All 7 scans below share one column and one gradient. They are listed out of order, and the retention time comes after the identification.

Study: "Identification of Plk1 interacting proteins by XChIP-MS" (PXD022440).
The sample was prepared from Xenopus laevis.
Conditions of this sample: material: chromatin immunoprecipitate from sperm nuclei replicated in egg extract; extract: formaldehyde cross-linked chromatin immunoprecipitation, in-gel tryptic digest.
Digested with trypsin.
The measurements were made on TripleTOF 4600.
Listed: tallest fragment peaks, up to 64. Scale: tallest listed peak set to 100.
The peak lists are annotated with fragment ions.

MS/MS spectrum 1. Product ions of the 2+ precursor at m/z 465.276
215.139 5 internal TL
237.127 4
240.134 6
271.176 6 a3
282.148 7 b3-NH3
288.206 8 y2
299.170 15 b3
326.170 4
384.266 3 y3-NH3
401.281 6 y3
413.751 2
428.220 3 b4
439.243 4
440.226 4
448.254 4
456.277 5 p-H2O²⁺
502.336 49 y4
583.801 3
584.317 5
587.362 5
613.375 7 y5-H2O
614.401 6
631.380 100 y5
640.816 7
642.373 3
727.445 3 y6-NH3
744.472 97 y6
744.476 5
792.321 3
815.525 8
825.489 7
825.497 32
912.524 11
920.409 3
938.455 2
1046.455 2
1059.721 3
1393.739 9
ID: NALETLLR - 99%
Retention time: 94.3 min

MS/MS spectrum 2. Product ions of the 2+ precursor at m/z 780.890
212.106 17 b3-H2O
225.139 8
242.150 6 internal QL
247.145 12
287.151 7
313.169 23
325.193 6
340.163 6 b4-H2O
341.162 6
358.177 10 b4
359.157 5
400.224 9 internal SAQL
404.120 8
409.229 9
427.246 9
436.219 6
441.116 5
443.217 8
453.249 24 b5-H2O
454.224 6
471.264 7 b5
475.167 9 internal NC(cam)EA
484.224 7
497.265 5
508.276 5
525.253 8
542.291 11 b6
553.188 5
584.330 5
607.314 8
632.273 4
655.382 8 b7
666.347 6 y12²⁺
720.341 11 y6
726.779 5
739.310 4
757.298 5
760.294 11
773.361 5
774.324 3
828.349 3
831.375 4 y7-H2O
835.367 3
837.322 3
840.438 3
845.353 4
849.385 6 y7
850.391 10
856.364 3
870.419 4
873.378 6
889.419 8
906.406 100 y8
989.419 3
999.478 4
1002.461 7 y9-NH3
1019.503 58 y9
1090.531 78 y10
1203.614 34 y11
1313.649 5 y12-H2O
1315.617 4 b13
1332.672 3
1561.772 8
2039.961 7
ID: ASAQLALGENC(cam)EAVK - 99%
Retention time: 67.7 min

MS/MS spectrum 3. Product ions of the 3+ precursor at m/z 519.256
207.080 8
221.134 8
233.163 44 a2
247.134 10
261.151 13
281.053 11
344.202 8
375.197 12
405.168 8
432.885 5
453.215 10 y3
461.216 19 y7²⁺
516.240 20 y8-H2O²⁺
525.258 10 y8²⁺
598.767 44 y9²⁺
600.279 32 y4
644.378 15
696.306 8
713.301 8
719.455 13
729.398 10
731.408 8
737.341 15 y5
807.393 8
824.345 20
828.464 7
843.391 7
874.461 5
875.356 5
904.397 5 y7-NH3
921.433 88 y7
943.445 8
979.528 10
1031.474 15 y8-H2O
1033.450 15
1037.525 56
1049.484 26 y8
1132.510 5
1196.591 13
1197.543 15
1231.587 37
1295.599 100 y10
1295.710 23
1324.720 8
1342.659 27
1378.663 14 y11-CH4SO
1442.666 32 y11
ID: LFVM(ox)QPSHFYDR - 99%
Retention time: 75.8 min

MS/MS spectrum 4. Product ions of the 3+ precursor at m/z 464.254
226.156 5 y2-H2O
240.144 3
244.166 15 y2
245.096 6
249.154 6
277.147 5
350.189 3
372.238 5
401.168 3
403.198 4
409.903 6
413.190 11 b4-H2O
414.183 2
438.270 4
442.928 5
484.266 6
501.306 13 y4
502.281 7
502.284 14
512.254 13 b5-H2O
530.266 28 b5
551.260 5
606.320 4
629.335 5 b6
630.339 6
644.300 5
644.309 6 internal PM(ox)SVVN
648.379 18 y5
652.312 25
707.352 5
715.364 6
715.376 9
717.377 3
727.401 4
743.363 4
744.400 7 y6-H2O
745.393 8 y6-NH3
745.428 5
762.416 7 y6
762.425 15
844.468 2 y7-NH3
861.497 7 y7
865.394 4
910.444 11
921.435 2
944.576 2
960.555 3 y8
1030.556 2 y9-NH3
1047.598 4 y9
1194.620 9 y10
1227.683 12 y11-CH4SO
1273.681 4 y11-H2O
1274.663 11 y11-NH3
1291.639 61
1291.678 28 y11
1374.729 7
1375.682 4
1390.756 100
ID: VPM(ox)SVVNFEKPK - 99%
Retention time: 57.9 min

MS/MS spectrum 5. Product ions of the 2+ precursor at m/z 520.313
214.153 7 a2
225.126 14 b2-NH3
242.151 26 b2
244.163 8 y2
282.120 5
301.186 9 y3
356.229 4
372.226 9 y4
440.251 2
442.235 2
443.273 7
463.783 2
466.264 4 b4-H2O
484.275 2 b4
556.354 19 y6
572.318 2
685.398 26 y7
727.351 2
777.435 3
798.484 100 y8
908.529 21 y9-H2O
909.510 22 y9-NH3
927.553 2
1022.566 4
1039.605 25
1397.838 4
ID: LQLEIAAGPK - 99%
Retention time: 83.3 min

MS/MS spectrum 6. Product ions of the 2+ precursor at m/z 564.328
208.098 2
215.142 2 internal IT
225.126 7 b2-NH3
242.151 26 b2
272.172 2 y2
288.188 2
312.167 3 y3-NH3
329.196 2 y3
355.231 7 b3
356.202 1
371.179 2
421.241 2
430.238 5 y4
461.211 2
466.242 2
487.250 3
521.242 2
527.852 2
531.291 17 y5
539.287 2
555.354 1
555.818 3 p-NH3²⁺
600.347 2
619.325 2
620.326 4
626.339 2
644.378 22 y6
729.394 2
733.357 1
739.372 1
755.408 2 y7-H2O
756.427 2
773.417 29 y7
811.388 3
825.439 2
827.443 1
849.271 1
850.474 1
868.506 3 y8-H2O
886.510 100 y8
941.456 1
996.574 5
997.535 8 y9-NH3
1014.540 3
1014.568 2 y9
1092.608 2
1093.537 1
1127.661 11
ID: LQLEITTGPR - 99%
Retention time: 85.2 min

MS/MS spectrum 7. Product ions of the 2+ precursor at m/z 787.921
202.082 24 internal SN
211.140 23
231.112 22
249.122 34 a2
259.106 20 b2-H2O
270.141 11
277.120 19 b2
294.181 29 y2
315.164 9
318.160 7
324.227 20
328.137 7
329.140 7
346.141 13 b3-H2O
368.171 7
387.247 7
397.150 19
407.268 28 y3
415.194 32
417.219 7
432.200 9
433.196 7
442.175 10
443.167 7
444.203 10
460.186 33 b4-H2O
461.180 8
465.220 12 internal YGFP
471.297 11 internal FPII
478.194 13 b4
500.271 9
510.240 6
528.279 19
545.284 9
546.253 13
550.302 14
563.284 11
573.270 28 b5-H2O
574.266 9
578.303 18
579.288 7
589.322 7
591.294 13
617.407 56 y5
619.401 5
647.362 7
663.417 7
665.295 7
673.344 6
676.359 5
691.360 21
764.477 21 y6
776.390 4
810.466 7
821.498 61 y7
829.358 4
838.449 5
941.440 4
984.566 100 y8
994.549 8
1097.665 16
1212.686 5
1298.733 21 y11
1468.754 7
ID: EFSNIYGFPIIFK - 99%
Retention time: 161.6 min